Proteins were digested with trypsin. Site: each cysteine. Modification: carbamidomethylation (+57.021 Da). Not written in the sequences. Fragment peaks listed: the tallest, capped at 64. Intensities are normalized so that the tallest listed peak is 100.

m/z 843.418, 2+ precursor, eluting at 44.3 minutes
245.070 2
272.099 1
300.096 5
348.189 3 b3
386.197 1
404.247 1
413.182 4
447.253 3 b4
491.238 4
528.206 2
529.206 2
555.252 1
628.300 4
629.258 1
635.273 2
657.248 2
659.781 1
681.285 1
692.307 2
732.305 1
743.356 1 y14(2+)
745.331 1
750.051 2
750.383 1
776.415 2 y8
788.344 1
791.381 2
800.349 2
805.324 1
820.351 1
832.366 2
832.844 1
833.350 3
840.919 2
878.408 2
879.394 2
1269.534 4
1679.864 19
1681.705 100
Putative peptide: VTFVADYNVTGEAATK (prob. 90%)
Modifications: none
Share of listed intensity explained: 5%
Bond coverage: 4 of 15
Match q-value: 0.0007
Measured neutral mass: 1684.821 Da
Residues the ladder does not order: V1-T2, A5-N8, V9-K16